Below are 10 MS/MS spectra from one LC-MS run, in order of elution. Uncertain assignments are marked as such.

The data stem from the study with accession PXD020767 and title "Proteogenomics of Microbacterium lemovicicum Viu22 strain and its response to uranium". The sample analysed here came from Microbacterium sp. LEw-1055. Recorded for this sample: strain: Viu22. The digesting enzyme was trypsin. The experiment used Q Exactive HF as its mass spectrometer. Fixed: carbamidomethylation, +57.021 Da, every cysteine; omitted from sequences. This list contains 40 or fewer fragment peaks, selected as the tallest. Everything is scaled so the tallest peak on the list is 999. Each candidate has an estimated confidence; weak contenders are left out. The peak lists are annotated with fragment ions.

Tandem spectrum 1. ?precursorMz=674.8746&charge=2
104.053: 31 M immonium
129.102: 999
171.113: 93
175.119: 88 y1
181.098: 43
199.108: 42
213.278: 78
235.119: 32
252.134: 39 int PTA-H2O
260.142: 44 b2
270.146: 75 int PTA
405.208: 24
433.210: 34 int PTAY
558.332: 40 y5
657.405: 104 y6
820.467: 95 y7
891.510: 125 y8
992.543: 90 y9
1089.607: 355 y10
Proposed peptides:
#1 MKPTAYVVNVAR, very strong, 99%

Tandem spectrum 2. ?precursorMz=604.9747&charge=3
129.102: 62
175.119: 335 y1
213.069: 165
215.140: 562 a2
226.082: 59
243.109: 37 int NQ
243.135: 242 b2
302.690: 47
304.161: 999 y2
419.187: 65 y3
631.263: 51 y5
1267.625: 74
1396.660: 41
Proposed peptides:
#1 LEENQILVSRPDDER, strong, 90%

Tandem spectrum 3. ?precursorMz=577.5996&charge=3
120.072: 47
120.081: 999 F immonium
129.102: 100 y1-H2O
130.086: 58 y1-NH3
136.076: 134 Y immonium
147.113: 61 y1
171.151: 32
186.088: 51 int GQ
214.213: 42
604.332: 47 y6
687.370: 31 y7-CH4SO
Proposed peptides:
#1 FGQYFEAHM(ox)GAESIK, weak, 60%

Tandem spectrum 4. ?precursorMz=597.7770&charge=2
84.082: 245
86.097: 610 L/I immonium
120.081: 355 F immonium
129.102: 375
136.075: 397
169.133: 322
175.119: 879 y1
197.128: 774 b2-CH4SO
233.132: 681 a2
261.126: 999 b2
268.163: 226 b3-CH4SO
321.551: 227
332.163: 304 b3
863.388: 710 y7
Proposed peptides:
#1 M(ox)LAPEDFAER, strong, 90%

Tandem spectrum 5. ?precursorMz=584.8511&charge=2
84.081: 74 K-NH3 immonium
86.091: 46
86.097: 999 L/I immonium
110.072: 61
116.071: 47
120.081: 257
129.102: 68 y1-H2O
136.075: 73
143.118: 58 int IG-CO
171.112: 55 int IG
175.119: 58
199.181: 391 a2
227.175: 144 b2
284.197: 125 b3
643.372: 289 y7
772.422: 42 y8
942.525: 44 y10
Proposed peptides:
#1 IIGIEPGAGLTK, strong, 90%

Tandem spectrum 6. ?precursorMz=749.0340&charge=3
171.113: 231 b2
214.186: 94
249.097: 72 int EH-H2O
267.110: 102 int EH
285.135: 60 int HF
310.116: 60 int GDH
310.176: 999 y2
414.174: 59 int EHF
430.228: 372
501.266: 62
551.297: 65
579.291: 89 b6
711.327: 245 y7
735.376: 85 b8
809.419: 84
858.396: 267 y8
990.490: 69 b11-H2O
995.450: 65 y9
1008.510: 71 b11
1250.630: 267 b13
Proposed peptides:
#1 GLVGDHGVSVSIEHFGASADYK, strong, 90%

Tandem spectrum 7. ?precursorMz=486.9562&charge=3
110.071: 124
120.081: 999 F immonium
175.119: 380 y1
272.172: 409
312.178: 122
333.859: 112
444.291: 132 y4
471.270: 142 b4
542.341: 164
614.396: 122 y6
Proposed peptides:
#1 SRVQVFQGIVIGR, strong, 90%

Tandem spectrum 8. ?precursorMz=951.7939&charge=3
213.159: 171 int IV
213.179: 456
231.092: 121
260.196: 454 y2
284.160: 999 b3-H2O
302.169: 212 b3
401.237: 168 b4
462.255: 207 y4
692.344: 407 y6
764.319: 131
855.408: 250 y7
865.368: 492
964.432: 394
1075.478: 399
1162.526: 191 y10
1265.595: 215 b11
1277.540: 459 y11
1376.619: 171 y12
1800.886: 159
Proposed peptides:
#1 STIVTKDNYQDVLVDSGYYTESDLK, strong, 90%

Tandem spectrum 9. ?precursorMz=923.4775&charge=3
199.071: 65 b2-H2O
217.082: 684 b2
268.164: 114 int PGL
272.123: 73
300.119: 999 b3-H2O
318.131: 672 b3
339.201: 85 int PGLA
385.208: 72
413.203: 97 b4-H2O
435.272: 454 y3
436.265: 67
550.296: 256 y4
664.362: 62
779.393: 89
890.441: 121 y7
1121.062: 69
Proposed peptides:
#1 TDTLPPGLALDDLSAEIRPQDDLFR, strong, 90%

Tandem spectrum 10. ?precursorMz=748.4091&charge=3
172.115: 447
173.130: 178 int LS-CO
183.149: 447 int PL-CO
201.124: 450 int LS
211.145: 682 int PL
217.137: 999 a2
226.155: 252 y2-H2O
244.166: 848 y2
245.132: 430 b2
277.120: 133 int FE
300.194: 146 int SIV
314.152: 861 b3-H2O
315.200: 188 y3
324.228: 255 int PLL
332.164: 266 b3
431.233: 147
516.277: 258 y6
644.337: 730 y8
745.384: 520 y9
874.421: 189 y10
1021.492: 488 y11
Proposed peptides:
#1 MLSIVPLLAGGGLFETGAGGSAPK, strong, 90%